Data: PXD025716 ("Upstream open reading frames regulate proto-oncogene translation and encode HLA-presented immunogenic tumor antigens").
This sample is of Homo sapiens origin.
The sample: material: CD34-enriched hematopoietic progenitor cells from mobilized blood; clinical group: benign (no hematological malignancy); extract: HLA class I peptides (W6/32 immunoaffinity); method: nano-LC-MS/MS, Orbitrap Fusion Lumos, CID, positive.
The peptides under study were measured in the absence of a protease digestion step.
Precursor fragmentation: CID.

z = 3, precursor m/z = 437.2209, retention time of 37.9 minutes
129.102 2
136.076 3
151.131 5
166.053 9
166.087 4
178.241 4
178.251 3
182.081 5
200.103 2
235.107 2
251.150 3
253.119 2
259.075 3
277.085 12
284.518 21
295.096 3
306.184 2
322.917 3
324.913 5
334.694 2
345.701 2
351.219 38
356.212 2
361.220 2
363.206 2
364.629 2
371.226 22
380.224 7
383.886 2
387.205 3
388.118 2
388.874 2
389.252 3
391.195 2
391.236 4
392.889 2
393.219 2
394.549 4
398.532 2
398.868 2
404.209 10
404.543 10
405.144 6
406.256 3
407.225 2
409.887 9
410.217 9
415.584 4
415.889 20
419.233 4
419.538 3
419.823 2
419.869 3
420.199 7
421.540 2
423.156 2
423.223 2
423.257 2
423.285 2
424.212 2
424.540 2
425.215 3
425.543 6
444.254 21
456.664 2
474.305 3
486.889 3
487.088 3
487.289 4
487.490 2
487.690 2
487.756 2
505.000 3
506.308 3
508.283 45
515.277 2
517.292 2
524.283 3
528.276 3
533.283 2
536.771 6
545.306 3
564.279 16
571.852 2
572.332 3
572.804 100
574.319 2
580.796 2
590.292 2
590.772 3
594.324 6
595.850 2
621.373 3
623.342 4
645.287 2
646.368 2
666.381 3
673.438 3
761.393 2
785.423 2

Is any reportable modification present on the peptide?
Yes, namely oxidation on M9.

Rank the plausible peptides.
RRWFIQQEM[Oxidation] (prob. 0.99)

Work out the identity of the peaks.
y1 166.053, y2-H2O 277.085, y2 295.096, b5++ 380.224, y3-H2O 405.144, prec-CH4SO+++ 415.889, y3 423.156, b6++ 444.254, b7++ 508.283, b8++ 572.804